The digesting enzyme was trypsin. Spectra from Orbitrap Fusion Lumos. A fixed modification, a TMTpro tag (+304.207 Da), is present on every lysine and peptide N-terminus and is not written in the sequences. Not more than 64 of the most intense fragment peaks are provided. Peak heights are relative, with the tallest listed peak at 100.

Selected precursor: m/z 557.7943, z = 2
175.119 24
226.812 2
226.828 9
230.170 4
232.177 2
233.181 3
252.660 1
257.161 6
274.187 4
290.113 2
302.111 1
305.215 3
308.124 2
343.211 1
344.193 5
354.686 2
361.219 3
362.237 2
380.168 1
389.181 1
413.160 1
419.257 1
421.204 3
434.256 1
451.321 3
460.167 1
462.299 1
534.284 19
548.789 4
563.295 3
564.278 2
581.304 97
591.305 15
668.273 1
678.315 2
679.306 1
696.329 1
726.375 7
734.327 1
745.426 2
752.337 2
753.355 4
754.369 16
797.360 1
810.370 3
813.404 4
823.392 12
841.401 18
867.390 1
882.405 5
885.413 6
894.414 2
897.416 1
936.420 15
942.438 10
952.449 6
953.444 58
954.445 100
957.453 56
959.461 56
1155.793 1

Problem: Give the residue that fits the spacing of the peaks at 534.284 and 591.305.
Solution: The gap amounts to 57.021; the matching residue is glycine (G) at residue mass 57.021.

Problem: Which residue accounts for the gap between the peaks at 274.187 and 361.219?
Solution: Between the peaks lies a gap of 87.032, matching serine (S), for which the residue mass is 87.032.

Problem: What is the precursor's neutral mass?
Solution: 1113.574 Da, where the mass equals 2 times (m/z − 1.00728).

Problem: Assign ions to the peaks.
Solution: y1 (175.119), y2 (274.187), y3 (361.219), y5 (581.304), y6 (696.329), y7 (753.355), b1 (362.237), b2 (419.257), b3 (534.284), b4 (591.305), b5 (754.369), b6 (841.401), y2-NH3 (257.161), y3-H2O (343.211), y3-NH3 (344.193), y5-H2O (563.295), y5-NH3 (564.278), y6-H2O (678.315), y6-NH3 (679.306), b6-H2O (823.392), a5 (726.375), a6 (813.404), precursor-H2O 2+ (548.789), internal-GYS-H2O (290.113), internal-GYS (308.124), intact tag (305.215)

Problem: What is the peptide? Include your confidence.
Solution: GGN[+0.9840]GYSVR
P(correct): 99%